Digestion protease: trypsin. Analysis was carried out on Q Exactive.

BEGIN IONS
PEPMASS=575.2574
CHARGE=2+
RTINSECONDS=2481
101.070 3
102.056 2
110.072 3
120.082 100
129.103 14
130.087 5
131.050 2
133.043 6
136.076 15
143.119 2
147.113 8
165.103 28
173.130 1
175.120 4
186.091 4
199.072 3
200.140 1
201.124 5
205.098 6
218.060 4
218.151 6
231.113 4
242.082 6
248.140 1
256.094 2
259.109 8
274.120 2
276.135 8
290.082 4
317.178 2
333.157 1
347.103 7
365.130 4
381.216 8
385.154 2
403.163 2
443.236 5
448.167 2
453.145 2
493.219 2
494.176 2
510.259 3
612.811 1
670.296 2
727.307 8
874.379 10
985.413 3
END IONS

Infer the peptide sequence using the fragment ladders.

The precursor at m/z 575.2574 with charge 2+ has a neutral mass of 1148.500 Da.

Start at 19.018 (water plus a proton) and follow the y series from the C-terminus:
y1 147.113: +128.095 = K
y2 218.151: +71.038 = A
y3 381.216: +163.065 = Y
y4 510.259: +129.043 = E
y5 670.296: +160.037 = C(+57.02)
y6 727.307: +57.011 = G
y7 874.379: +147.072 = F
What remains between the final y ion and the whole peptide (MH+)? 275.13 = a gap (could be F + Q, or K + M(+15.99), in either order)

Result: {275.13}FGC[+57.0215]EYAK, incomplete where a mass is shown.

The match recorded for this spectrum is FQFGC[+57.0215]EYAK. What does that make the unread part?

Gap 275.13 -> FQ (275.127)
Peptide mass: 1148.496 Da (calculated).

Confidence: 99%
Interpreted peaks: y1 (147.113), y2 (218.151), y3 (381.216), y4 (510.259), y5 (670.296), y6 (727.307), y7 (874.379), b2 (276.135), y1-H2O (129.103), y1-NH3 (130.087), y2-H2O (200.140), y2-NH3 (201.124), y8-NH3 (985.413), b2-NH3 (259.109), a2 (248.140), internal FG (205.098), internal GC[+57.0215] (218.060), internal C[+57.0215]E (290.082), internal QFG (333.157), internal GC[+57.0215]E (347.103), internal FGC[+57.0215] (365.130), internal C[+57.0215]EY (453.145), internal FGC[+57.0215]E (494.176), imm(Q) (101.070), imm(E) (102.056), imm(F) (120.082), imm(C(cam)) (133.043), imm(Y) (136.076)